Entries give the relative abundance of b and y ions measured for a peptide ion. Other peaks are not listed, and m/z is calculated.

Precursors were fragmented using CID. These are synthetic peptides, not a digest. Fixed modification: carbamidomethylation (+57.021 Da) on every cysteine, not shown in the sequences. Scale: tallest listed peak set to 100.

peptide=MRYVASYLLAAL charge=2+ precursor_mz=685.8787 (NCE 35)
[203.139, 2] (y2)
[274.176, 3] (y3)
[288.149, 2] (b2)
[387.260, 3] (y4)
[492.752, 1] (b8 2+)
[500.344, 5] (y5)
[549.294, 16] (b9 2+)
[550.281, 17] (b4)
[584.813, 31] (b10 2+)
[620.358, 100] (y11 2+)
[621.318, 42] (b5)
[663.408, 21] (y6)
[708.350, 2] (b6)
[750.440, 2] (y7)
[821.477, 2] (y8)
[871.413, 4] (b7)
[984.497, 5] (b8)
[1083.609, 1] (y10)
[1097.581, 14] (b9)
[1168.618, 8] (b10)
[1239.655, 3] (b11)

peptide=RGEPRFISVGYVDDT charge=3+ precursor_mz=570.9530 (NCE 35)
[235.092, 3] (y2)
[298.667, 2] (b5 2+)
[343.172, 7] (b3)
[350.119, 6] (y3)
[372.201, 5] (b6 2+)
[440.225, 2] (b4)
[449.188, 15] (y4)
[472.259, 9] (b8 2+)
[521.793, 17] (b9 2+)
[550.304, 21] (b10 2+)
[596.326, 2] (b5)
[612.251, 3] (y5)
[631.836, 41] (b11 2+)
[669.273, 6] (y6)
[681.370, 100] (b12 2+)
[684.843, 1] (y12 2+)
[738.883, 53] (b13 2+)
[743.395, 11] (b6)
[749.365, 3] (y13 2+)
[768.341, 3] (y7)
[777.875, 2] (y14 2+)
[796.397, 70] (b14 2+)
[855.373, 4] (y8)
[856.479, 3] (b7)

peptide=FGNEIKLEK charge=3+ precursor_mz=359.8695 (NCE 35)
[147.113, 7] (y1)
[205.097, 4] (b2)
[259.171, 2] (y4 2+)
[276.155, 1] (y2)
[315.713, 30] (y5 2+)
[319.140, 2] (b3)
[345.184, 3] (b6 2+)
[380.234, 1] (y6 2+)
[389.239, 7] (y3)
[437.256, 16] (y7 2+)
[448.183, 10] (b4)
[466.248, 100] (b8 2+)
[517.334, 4] (y4)
[630.419, 2] (y5)

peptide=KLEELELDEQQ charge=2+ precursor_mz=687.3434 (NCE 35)
[242.186, 6] (b2)
[275.135, 13] (y2)
[371.229, 11] (b3)
[371.703, 3] (b6 2+)
[404.178, 9] (y3)
[428.245, 5] (b7 2+)
[485.758, 9] (b8 2+)
[500.271, 17] (b4)
[519.205, 34] (y4)
[550.280, 3] (b9 2+)
[613.356, 71] (b5)
[614.309, 76] (b10 2+)
[632.289, 49] (y5)
[742.398, 71] (b6)
[761.331, 36] (y6)
[855.482, 92] (b7)
[874.415, 18] (y7)
[970.509, 44] (b8)
[1003.458, 13] (y8)
[1099.552, 47] (b9)
[1132.500, 21] (y9)
[1227.610, 100] (b10)
[1245.584, 10] (y10)

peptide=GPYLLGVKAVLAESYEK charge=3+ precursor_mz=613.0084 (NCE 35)
[276.155, 1] (y2)
[318.145, 15] (b3)
[363.669, 6] (y6 2+)
[414.753, 3] (b8 2+)
[420.211, 45] (y7 2+)
[431.229, 21] (b4)
[439.219, 8] (y3)
[450.271, 13] (b9 2+)
[469.745, 14] (y8 2+)
[499.805, 70] (b10 2+)
[505.264, 4] (y9 2+)
[526.251, 28] (y4)
[544.313, 63] (b5)
[556.347, 49] (b11 2+)
[569.311, 30] (y10 2+)
[591.866, 31] (b12 2+)
[601.334, 14] (b6)
[618.845, 7] (y11 2+)
[647.356, 90] (y12 2+)
[655.293, 55] (y5)
[656.387, 34] (b13 2+)
[700.403, 38] (b7)
[703.898, 70] (y13 2+)
[726.330, 100] (y6)
[760.440, 61] (y14 2+)
[781.435, 4] (b15 2+)
[828.498, 7] (b8)
[839.415, 93] (y7)
[841.972, 41] (y15 2+)
[845.956, 17] (b16 2+)
[899.535, 25] (b9)
[938.483, 10] (y8)
[998.603, 30] (b10)
[1009.520, 13] (y9)
[1111.687, 6] (b11)

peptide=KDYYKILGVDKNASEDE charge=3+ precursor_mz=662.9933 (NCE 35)
[244.129, 4] (b2)
[263.087, 12] (y2)
[392.130, 2] (y3)
[396.672, 4] (y7 2+)
[406.221, 4] (b6 2+)
[407.193, 4] (b3)
[454.186, 8] (y8 2+)
[462.763, 12] (b7 2+)
[479.162, 6] (y4)
[491.274, 2] (b8 2+)
[503.720, 4] (y9 2+)
[532.231, 10] (y10 2+)
[540.808, 14] (b9 2+)
[550.199, 6] (y5)
[570.256, 16] (b4)
[588.773, 16] (y11 2+)
[598.322, 22] (b10 2+)
[645.315, 31] (y12 2+)
[698.351, 18] (b5)
[709.362, 20] (y13 2+)
[719.390, 6] (b12 2+)
[754.909, 29] (b13 2+)
[790.894, 12] (y14 2+)
[792.337, 18] (y7)
[798.425, 25] (b14 2+)
[811.435, 14] (b6)
[862.946, 63] (b15 2+)
[872.425, 63] (y15 2+)
[907.364, 22] (y8)
[920.460, 100] (b16 2+)
[924.519, 8] (b7)
[929.939, 90] (y16 2+)
[1006.432, 8] (y9)
[1063.454, 24] (y10)
[1080.609, 4] (b9)
[1176.538, 6] (y11)
[1195.636, 2] (b10)

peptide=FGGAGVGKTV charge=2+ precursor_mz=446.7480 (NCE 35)
[205.097, 24] (b2)
[219.134, 35] (y2)
[252.163, 1] (y5 2+)
[262.119, 21] (b3)
[280.674, 4] (y6 2+)
[316.192, 4] (y7 2+)
[333.156, 91] (b4)
[337.685, 3] (b8 2+)
[344.703, 8] (y8 2+)
[347.229, 8] (y3)
[373.214, 2] (y9 2+)
[388.208, 57] (b9 2+)
[390.177, 29] (b5)
[404.250, 99] (y4)
[489.246, 65] (b6)
[503.319, 28] (y5)
[546.267, 4] (b7)
[560.340, 100] (y6)
[631.377, 13] (y7)
[674.362, 40] (b8)
[688.399, 38] (y8)
[745.420, 18] (y9)
[775.410, 44] (b9)

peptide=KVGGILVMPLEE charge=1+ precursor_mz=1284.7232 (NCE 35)
[455.298, 3] (b5)
[487.240, 8] (y4)
[568.382, 10] (b6)
[618.280, 6] (y5)
[667.450, 31] (b7)
[798.491, 100] (b8)
[830.433, 2] (y7)
[895.543, 3] (b9)
[1008.627, 16] (b10)
[1057.560, 2] (y10)
[1137.670, 49] (b11)
[1156.628, 2] (y11)

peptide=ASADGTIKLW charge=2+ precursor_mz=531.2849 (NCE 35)
[159.076, 5] (b2)
[205.097, 41] (y1)
[230.114, 2] (b3)
[318.181, 38] (y2)
[345.140, 19] (b4)
[402.162, 4] (b5)
[429.240, 3] (b9 2+)
[446.276, 29] (y3)
[452.250, 15] (y8 2+)
[495.766, 7] (y9 2+)
[503.210, 10] (b6)
[559.360, 31] (y4)
[616.294, 17] (b7)
[660.408, 13] (y5)
[717.429, 36] (y6)
[744.389, 25] (b8)
[832.456, 25] (y7)
[857.473, 100] (b9)
[903.493, 17] (y8)

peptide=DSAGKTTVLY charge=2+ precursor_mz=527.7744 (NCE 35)
[182.081, 38] (y1)
[203.066, 4] (b2)
[274.103, 2] (b3)
[295.165, 37] (y2)
[331.125, 3] (b4)
[380.695, 5] (b8 2+)
[394.234, 3] (y3)
[426.745, 4] (y8 2+)
[437.237, 42] (b9 2+)
[459.220, 16] (b5)
[470.261, 6] (y9 2+)
[495.281, 9] (y4)
[560.267, 2] (b6)
[596.329, 32] (y5)
[661.315, 5] (b7)
[724.424, 3] (y6)
[760.384, 57] (b8)
[781.445, 17] (y7)
[852.483, 16] (y8)
[873.468, 100] (b9)

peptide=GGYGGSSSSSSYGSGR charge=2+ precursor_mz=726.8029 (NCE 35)
[232.140, 1] (y2)
[278.114, 1] (b3)
[319.172, 12] (y3)
[335.135, 12] (b4)
[376.194, 62] (y4)
[392.156, 5] (b5)
[444.196, 6] (y9 2+)
[479.188, 4] (b6)
[531.228, 10] (y11 2+)
[539.257, 44] (y5)
[566.221, 5] (b7)
[588.250, 37] (y13 2+)
[626.289, 49] (y6)
[653.253, 13] (b8)
[669.781, 83] (y14 2+)
[698.292, 14] (y15 2+)
[713.321, 57] (y7)
[740.285, 1] (b9)
[800.353, 100] (y8)
[827.317, 8] (b10)
[887.385, 99] (y9)
[914.349, 6] (b11)
[974.417, 88] (y10)
[1061.449, 27] (y11)
[1077.412, 19] (b12)
[1118.471, 54] (y12)
[1134.433, 3] (b13)
[1175.492, 40] (y13)

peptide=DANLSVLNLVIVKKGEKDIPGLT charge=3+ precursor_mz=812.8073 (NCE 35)
[301.114, 5] (b3)
[387.224, 7] (y4)
[414.198, 4] (b4)
[500.308, 2] (y5)
[501.230, 2] (b5)
[593.346, 2] (y11 2+)
[642.880, 2] (y12 2+)
[690.417, 1] (b13 2+)
[699.422, 5] (y13 2+)
[713.383, 3] (b7)
[743.430, 6] (y7)
[748.956, 4] (y14 2+)
[754.464, 1] (b14 2+)
[782.975, 2] (b15 2+)
[862.519, 13] (y16 2+)
[872.472, 1] (y8)
[911.543, 2] (b17 2+)
[919.062, 34] (y17 2+)
[929.494, 4] (y9)
[940.510, 2] (b9)
[968.596, 32] (y18 2+)
[1012.112, 100] (y19 2+)
[1025.599, 13] (b19 2+)
[1039.578, 3] (b10)
[1057.589, 3] (y10)
[1068.654, 21] (y20 2+)
[1074.125, 1] (b20 2+)
[1102.636, 3] (b21 2+)
[1125.675, 11] (y21 2+)
[1159.178, 10] (b22 2+)